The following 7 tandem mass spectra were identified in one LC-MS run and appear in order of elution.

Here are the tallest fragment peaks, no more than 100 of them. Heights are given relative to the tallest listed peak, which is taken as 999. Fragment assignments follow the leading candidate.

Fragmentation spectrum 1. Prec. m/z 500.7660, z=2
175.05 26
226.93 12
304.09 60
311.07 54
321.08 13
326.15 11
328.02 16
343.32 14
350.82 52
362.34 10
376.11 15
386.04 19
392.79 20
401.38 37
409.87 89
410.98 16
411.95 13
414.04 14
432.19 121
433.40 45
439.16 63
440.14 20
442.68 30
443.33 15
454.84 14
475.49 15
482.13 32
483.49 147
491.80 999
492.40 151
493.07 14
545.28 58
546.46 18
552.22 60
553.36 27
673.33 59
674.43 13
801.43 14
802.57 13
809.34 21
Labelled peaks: y1 +R 175.05, y2 +E 304.09, y3 +Q 432.19, y4 +L 545.28, y5 +Q 673.33, y6^2 +Q 401.38, b3-NH3 311.07, b4-NH3 439.16, b5-NH3 552.22, b7-NH3 809.34, p-H2O^2 491.80, b4-NH3 isotope 440.14, y4 isotope 546.46, b5-NH3 isotope 553.36, y5 isotope 674.43
Possible identities:
  QAQQLQER (confidence 99%)
Chemical formula: C40H69N15O15; Neutral mass: 999.517 Da; Stretches of unproven order: Q1-A2

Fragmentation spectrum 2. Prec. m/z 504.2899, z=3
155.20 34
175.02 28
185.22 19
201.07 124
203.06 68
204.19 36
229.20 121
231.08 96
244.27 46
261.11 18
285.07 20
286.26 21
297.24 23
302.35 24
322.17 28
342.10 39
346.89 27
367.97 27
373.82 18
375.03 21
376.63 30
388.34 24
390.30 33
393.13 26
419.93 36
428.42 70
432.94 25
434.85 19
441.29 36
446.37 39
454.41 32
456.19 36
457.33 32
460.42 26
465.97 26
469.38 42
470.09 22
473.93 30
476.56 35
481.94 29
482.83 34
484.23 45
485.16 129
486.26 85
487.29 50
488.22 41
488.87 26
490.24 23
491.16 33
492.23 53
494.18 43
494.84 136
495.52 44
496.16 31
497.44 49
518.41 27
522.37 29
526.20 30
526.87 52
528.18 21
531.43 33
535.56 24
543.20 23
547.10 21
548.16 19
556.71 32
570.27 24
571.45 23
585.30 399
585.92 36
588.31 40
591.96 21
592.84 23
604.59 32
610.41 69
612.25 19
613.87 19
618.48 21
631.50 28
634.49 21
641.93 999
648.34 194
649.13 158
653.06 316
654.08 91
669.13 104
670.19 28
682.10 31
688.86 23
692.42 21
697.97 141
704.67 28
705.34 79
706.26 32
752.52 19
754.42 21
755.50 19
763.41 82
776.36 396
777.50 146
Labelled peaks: y11^2 585.30, y12^2 +L 641.93, b2 +DI 229.20, b5 +LGE 528.18, a2 201.07
Possible identities:
  DILGEKPVQIAAEK (confidence 98%)
Chemical formula: C67H115N17O22; Neutral mass: 1509.848 Da; Stretches of unproven order: D1-I2, G4-E5, K6-K14

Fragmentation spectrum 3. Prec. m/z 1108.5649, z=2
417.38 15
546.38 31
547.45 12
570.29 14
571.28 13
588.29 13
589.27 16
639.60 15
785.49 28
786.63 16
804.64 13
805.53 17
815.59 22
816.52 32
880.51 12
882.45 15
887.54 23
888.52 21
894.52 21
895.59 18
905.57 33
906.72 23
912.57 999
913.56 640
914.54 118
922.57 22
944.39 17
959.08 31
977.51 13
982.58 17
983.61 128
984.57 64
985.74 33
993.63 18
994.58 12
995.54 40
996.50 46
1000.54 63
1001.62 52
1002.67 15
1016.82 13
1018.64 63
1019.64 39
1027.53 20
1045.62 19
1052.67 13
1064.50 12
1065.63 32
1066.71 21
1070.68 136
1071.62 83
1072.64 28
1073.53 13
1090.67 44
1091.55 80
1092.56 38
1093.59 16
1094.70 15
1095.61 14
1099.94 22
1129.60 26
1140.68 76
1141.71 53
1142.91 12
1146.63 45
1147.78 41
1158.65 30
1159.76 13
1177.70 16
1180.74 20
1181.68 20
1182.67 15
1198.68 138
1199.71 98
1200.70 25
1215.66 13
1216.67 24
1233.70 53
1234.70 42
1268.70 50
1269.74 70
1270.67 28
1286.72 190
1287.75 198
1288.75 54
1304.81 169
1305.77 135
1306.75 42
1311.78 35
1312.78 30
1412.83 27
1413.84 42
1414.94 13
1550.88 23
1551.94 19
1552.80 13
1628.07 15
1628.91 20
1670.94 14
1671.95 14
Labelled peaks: y4 546.38, y7 +PTA 815.59, y8 +P 912.57, y9 +A 983.61, y10 +S 1070.68, y11 +Q 1198.68, y12 +I 1311.78, y13 +T 1412.83, b8 905.57, b9 +I 1018.64, b10 +Q 1146.63, b11 +S 1233.70, b12 +A 1304.81, b16 1670.94, y8-H2O 894.52, y11-NH3 1181.68, b8-H2O 887.54, b9-H2O 1000.54, b10-NH3 1129.60, b11-NH3 1216.67, b12-H2O 1286.72, b12-NH3 1287.75, y4 isotope 547.45, b8 isotope 906.72, y8 isotope 913.56, y9 isotope 984.57, b9 isotope 1019.64, y10 isotope 1071.62, b10 isotope 1147.78, y11-NH3 isotope 1182.67, y11 isotope 1199.71, b11 isotope 1234.70, b12-NH3 isotope 1288.75, b12 isotope 1305.77, y12 isotope 1312.78, b16 isotope 1671.95
Possible identities:
  ALQEFSQTIQSAPPTAELER (confidence 99%)
Chemical formula: C96H154N26O34; Neutral mass: 2215.115 Da; Stretches of unproven order: A1-Q7, P14-A16, E17-R20

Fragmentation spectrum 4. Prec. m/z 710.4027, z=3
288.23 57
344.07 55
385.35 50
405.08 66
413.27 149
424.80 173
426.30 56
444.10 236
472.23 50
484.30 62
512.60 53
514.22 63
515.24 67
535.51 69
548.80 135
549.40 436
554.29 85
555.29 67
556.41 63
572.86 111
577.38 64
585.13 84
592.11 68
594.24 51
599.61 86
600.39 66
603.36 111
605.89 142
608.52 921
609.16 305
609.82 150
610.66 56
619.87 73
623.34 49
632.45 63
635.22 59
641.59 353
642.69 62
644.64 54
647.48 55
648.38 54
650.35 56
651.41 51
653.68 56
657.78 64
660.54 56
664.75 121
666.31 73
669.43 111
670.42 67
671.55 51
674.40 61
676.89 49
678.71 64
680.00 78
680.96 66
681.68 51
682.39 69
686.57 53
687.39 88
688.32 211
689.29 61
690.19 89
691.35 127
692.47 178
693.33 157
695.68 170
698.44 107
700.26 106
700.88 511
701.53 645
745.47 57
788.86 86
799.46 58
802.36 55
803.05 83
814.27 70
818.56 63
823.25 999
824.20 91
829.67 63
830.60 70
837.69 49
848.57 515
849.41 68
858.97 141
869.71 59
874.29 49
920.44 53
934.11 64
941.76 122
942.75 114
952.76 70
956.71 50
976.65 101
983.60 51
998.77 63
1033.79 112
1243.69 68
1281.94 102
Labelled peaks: y8 848.57, y8^2 424.80, y10 +GA 976.65, y11 +G 1033.79, y15^2 745.47, b9 983.60, b10^2 +L 548.80, b12^2 +GG 605.89, b13^2 +A 641.59, b14^2 +P 690.19, b16^2 +II 803.05, b19^2 +SGY 956.71, y8 isotope 849.41
Possible identities:
  AVIVEKEDVLGGAPIISGYAK (confidence 98%)
Chemical formula: C97H161N23O30; Neutral mass: 2128.186 Da; Stretches of unproven order: A1-K6, E7-V9, S17-Y19, A20-K21

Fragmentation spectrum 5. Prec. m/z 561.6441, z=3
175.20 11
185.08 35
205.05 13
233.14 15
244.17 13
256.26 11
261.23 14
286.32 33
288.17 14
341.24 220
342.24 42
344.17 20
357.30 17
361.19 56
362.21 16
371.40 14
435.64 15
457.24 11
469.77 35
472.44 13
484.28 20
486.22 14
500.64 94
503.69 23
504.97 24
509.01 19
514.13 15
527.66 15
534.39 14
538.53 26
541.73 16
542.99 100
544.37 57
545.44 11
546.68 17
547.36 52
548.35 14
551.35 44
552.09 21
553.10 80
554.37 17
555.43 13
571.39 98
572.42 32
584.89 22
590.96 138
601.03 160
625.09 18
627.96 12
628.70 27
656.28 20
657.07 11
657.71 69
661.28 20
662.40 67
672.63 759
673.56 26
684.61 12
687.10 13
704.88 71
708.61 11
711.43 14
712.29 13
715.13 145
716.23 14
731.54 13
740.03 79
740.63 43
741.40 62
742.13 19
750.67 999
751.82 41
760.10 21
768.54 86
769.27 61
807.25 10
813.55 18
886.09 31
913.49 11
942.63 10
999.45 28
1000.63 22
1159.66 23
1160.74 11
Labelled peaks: y14^2 740.03, y15^2 +G 768.54, b8 741.40, b10 +EE 999.45, b10^2 500.64, b15^2 769.27, b6-H2O 553.10, y5 or b6 571.39, b10 isotope 1000.63
Possible identities:
  FGASAHGLEEIPTLLK (confidence 99%)
Chemical formula: C77H123N19O23; Neutral mass: 1681.910 Da; Stretches of unproven order: A3-L8, I11-L15

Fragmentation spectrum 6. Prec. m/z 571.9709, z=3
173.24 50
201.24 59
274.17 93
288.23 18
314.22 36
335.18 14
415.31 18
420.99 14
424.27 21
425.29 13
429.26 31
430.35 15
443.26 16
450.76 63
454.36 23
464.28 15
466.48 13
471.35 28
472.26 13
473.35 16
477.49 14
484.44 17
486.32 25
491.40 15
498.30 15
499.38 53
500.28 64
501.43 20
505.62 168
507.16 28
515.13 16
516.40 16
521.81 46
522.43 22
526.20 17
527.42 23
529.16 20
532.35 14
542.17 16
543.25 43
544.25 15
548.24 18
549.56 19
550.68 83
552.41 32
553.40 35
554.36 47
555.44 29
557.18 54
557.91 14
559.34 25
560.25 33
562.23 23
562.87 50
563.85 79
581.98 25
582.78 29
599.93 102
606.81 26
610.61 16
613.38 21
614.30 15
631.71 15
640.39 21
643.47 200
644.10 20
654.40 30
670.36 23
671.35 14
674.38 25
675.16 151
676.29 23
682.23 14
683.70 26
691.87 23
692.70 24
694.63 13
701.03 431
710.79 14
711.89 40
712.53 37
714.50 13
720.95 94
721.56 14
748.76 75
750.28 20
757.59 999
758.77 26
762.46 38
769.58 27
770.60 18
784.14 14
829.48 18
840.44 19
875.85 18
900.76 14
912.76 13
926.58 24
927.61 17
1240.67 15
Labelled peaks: y2 +VR 274.17, y10^2 599.93, y11^2 +S 643.47, y12^2 +D 701.03, y13^2 +L 757.59, y13^3 505.62, b2 +SL 201.24, b3 +L 314.22, b4 +D 429.26, b10^2 550.68, b11^2 +L 606.81, b13^2 +ID 720.95, a2 173.24
Possible identities:
  SLLDSGQNFHLIDVR (confidence 99%)
Chemical formula: C75H120N22O24; Neutral mass: 1712.891 Da; Stretches of unproven order: S1-L2, G6-H10, I12-D13, V14-R15

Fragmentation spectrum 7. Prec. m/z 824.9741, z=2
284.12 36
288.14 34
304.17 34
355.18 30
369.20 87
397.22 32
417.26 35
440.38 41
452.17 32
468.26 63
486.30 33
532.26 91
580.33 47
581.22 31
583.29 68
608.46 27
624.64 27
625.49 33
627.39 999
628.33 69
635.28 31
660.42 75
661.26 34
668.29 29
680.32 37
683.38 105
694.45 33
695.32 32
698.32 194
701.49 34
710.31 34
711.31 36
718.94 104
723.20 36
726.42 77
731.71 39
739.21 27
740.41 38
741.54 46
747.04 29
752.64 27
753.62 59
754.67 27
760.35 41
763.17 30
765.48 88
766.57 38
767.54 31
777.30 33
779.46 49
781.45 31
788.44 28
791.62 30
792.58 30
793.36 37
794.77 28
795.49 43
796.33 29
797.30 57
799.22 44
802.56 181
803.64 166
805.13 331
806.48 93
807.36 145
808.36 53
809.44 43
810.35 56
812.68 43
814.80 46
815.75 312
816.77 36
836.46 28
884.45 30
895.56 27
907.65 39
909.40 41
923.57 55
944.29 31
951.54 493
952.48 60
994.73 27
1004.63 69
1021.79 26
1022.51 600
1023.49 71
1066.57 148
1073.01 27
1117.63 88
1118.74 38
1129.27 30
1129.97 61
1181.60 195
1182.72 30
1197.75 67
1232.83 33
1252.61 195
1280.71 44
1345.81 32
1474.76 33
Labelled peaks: y2 +ER 304.17, y3 +L 417.26, y5 +PL 627.39, y6 +V 726.42, y8 +PQ 951.54, y9 +D 1066.57, y10 +D 1181.60, y11 +A 1252.61, y12^2 +L 683.38, y13^2 +A 718.94, b3 +VLA 284.12, b4 +L 397.22, b5 +A 468.26, b6 +D 583.29, b7 +D 698.32, b8 +P 795.49, b9 +Q 923.57, b10 +V 1022.51, b13 +PLL 1345.81, b14 +E 1474.76, y7-H2O 836.46, b7-H2O 680.32, b8-H2O 777.30, a4 369.20, a5 440.38, p-H2O^2 815.75, y5 isotope 628.33, b8 isotope 796.33, y8 isotope 952.48, b10 isotope 1023.49, y10 isotope 1182.72
Possible identities:
  VLALADDPQVPLLER (confidence 99%)
Chemical formula: C74H125N19O23; Neutral mass: 1647.934 Da; Stretches of unproven order: V1-L2, P11-L12

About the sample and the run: Taxon: Acidithiobacillus caldus. Conditions of this sample: strain: DSM 8584; genome: GCF_000175575.2; setting: axenic continuous culture, 38 °C; medium: Mackintosh basal salt medium with 5 mM potassium tetrathionate, pH 2.0. Protease: trypsin. Fragmentation by CID; spectra measured on LTQ Orbitrap Elite. The fragment scans are low resolution (about ±0.5 m/z).